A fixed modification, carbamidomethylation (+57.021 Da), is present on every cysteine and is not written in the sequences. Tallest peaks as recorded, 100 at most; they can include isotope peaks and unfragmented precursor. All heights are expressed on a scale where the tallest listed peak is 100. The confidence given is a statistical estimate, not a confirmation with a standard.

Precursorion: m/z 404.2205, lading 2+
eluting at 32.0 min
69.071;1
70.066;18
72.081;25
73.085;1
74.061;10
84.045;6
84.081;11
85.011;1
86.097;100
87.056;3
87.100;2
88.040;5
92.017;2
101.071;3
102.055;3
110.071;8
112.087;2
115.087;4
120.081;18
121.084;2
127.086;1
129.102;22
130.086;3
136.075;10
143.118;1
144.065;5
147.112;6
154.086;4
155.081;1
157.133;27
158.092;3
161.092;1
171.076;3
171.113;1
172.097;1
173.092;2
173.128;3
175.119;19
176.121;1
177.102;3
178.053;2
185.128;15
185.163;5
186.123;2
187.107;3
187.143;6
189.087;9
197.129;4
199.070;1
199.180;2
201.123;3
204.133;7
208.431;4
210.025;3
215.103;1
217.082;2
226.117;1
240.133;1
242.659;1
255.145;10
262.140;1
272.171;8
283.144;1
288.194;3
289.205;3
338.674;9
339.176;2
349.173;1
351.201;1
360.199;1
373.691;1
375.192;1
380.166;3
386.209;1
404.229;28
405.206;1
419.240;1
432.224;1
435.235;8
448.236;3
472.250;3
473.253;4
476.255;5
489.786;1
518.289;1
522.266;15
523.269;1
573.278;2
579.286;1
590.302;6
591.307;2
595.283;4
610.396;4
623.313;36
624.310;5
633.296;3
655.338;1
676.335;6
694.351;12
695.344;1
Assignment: LATSYPR (99%)
Modified residues: none | Elemental formula: C36H58N10O11 | Precursor mass error: -2.7 ppm | Explained intensity: 54% | Bonds covered: 6 of 6 | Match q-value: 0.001 | Protein: ATP phosphoribosyltransferase (hisG, A0A9R0NZK0) | Stretches of unproven order: none
Fragment ions:
175.12 y1
272.17 y2
435.24 y3
522.27 y4
623.31 y5
694.35 y6
185.13 b2
158.09 y1-NH3
255.15 y2-NH3
676.34 y6-H2O
338.67 y6-H2O 2+
157.13 a2
155.08 internal-AT-H2O
161.09 internal-TS-CO
171.08 internal-TS-H2O
173.09 internal-AT
189.09 internal-TS
70.07 immonium P
74.06 immonium T
86.10 immonium L/I
112.09 immonium R-NH3
136.08 immonium Y
87.10 immonium L/I isotope
176.12 y1 isotope
339.18 y6-H2O 2+ isotope
523.27 y4 isotope
624.31 y5 isotope

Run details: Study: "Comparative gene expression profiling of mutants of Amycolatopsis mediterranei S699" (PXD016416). Sampled organism(s): Amycolatopsis mediterranei S699. Sample details: material: cells. The peptides come from proteins digested with trypsin. Acquisition instrument: Q Exactive.